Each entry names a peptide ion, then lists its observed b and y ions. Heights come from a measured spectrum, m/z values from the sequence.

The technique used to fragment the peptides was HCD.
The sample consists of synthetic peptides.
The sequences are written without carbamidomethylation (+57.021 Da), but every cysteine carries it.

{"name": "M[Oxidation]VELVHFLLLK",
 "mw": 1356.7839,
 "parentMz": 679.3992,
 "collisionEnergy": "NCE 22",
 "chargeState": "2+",
 "mass_to_charge": [147.113, 247.111, 260.197, 373.281, 376.154, 486.365, 489.238, 493.262, 549.804, 556.347, 588.306, 605.882, 606.346, 725.365, 770.492, 869.561, 872.433, 982.645, 985.518, 1098.602, 1111.687, 1210.756, 1211.686],
 "h": [415, 693, 405, 181, 623, 129, 486, 92, 233, 336, 375, 64, 114, 248, 971, 699, 98, 535, 238, 476, 999, 66, 469],
 "ann": ["y1", "b2", "y2", "y3", "b3", "y4", "b4", "b8++", "b9++", "y9++", "b5", "y10++", "b10++", "b6", "y6", "y7", "b7", "y8", "b8", "b9", "y9", "y10", "b10"]}

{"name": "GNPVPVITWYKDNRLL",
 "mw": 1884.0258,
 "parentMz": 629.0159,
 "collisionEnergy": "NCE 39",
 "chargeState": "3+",
 "mass_to_charge": [132.102, 172.072, 245.186, 269.124, 368.193, 379.730, 401.287, 461.261, 515.330, 554.301, 604.825, 630.357, 661.367, 710.901, 758.452, 759.427, 921.515, 1107.595, 1208.642, 1321.726, 1517.848],
 "h": [159, 560, 30, 381, 24, 37, 56, 79, 999, 170, 343, 375, 204, 88, 482, 341, 737, 521, 631, 293, 108],
 "ann": ["y1", "b2", "y2", "b3", "b4", "y6++", "y3", "y7++", "y4", "y8++", "y9++", "y5", "y10++", "y11++", "y6", "y12++", "y7", "y8", "y9", "y10", "y12"]}

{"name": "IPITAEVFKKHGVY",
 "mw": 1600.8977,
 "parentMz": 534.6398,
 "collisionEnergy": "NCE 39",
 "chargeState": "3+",
 "mass_to_charge": [182.081, 211.144, 281.150, 324.228, 338.171, 366.214, 439.748, 475.230, 489.282, 553.803, 589.322, 603.325, 625.356, 639.846, 696.388, 731.420, 744.914, 878.488, 977.557, 1106.599, 1177.636, 1278.684, 1391.768],
 "h": [696, 999, 82, 10, 30, 56, 108, 625, 132, 142, 173, 325, 18, 474, 173, 251, 51, 318, 157, 100, 82, 117, 7],
 "ann": ["y1", "b2", "y2", "b3", "y3", "y6++", "y7++", "y4", "y8++", "y9++", "y10++", "y5", "b6", "y11++", "y12++", "y6", "y13++", "y7", "y8", "y9", "y10", "y11", "y12"]}